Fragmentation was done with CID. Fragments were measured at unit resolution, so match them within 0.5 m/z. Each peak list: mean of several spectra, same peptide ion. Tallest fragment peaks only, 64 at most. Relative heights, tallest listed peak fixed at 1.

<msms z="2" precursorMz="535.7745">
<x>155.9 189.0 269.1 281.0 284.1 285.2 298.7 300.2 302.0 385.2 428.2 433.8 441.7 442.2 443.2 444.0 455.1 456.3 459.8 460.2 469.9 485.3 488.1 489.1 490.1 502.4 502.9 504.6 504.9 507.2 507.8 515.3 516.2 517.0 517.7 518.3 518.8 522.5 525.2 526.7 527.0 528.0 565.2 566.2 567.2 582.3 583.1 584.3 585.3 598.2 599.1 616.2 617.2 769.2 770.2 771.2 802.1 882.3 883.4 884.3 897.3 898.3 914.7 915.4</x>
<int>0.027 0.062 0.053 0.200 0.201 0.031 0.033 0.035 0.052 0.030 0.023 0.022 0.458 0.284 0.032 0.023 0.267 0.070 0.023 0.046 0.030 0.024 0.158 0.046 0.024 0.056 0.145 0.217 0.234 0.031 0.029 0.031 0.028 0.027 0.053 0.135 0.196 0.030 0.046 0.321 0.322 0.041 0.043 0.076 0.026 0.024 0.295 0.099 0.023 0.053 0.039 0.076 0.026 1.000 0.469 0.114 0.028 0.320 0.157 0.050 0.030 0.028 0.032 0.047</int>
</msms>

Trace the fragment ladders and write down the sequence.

The precursor at m/z 535.7745 with charge 2+ has a neutral mass of 1069.534 Da.

y ions: C-terminus first, starting mass water plus a proton (19.018):
y1 155.9: +136.9 = H
y2 269.1: +113.2 = L/I
y3 455.1: +186.0 = W
y4 583.1: +128.0 = K/Q
y5 769.2: +186.1 = W
y6 882.3: +113.1 = L/I
Delta mass, final y ion to intact peptide (MH+): 188.2 = a gap that may be G + M, or S + T (this step gives no order)

b series from the N-terminal end, starting value H+ (1.007):
b2 189.0: +188.0 = a gap that may be G + M, or S + T (this step gives no order)
b3 302.0: +113.0 = L/I
b4 488.1: +186.1 = W
b5 616.2: +128.1 = K/Q
b7 915.4: +299.2 = a gap that may be L/I + W (this step gives no order)
Going from the last b ion to the whole peptide (MH+ minus water): 137.1 = H

So far the sequence reads (188.0 Da)LW(K/Q)WLH, with masses in place of the unread parts. Any L could be I.

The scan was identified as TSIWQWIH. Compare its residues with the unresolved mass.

188.0: TS, 188.080 by calculation
Total: 1069.535 Da calculated, 1069.534 Da from the precursor.

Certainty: very strong, 99%
Fragment assignments: 155.9 is y1 | 189.0 is b2 | 269.1 is y2 | 284.1 is b3-H2O | 302.0 is b3 | 441.7 is y6 2+ | 455.1 is y3 | 456.3 is y3 13C | 488.1 is b4 | 489.1 is b4 13C | 527.0 is prec-H2O 2+ | 565.2 is y4-H2O | 566.2 is y4-NH3 | 567.2 is y4-NH3 13C | 583.1 is y4 | 598.2 is b5-H2O | 616.2 is b5 | 617.2 is b5 13C | 769.2 is y5 | 770.2 is y5 13C | 882.3 is y6 | 883.4 is y6 13C | 897.3 is b7-H2O | 915.4 is b7